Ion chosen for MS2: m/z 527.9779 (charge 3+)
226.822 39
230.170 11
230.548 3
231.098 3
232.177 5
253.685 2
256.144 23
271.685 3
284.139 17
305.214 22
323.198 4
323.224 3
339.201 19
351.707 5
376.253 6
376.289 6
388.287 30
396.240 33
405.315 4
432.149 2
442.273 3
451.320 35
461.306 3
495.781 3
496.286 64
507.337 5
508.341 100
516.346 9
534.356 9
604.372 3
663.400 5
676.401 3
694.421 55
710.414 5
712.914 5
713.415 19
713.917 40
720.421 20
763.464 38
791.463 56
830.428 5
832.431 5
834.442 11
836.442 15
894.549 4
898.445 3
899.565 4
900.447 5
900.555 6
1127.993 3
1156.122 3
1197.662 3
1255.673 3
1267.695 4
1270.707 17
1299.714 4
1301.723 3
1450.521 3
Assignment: K(tmtpro)TEGAPWGK(tmtpro) [0.85]; or (tmtpro)-KTEGAPWGK(tmtpro) [0.10]
PTMs: a TMTpro tag on K1 and a TMTpro tag on K9
Source protein: ABC-type Dipeptide transport protein, periplasmic (dppA, Q6MQU9)
Protein positions: 263-271
Taxon: Bdellovibrio bacteriovorus
Observed mass: 1580.912 Da
Marked peaks (first sequence): 231.10 -> internal TE, 256.14 -> internal PW-CO, 284.14 -> internal PW, 305.21 -> cleaved tag, 323.20 -> b3-H2O++, 339.20 -> y3-NH3++, 351.71 -> b4-H2O++, 405.32 -> a1, 451.32 -> y1, 508.34 -> y2, 516.35 -> b2-H2O, 534.36 -> b2, 663.40 -> b3, 694.42 -> y3, 720.42 -> b4, 763.46 -> a5, 791.46 -> b5

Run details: Digested with trypsin. Tandem mass spectra were obtained on Orbitrap Fusion Lumos.